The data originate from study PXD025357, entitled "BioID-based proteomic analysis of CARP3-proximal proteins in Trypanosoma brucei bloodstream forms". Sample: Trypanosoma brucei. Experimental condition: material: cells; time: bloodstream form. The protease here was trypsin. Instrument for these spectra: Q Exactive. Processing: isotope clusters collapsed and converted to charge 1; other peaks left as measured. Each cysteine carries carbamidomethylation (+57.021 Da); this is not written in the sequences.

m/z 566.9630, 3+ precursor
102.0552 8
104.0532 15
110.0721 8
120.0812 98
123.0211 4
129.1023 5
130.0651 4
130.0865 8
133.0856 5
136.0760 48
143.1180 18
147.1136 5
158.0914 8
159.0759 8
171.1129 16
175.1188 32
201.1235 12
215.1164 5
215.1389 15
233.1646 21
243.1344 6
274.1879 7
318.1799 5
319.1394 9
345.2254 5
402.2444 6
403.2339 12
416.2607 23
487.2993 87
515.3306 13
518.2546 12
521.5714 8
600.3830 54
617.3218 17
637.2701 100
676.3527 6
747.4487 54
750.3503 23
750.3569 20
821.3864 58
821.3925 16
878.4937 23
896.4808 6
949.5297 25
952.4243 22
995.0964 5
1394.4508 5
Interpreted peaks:
y1 175.1188
y3 345.2254
y4 416.2607
y5 487.2993
y6 600.3830
y7 747.4487
y8 878.4937
y9 949.5297
b6 637.2701
b6(2+) 319.1394
b7 750.3503
b8 821.3925
b9 952.4243
y1-17 158.0914
y2-17 215.1164
IG-28 internal 143.1180
IG internal 171.1129
FIAA internal 403.2339
imm M 104.0532
imm H 110.0721
imm F 120.0812
ID: HANDQAIAMFIAAIGR (0.99)
Modified residues: none
Elemental formula: C74H119N23O21S
Mass error: +0.0 ppm
Intensity explained: 67%
Bond coverage: 9 of 15
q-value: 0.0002
Observed mass: 1697.867 Da
Order taken from the database: H1-A6, I14-G15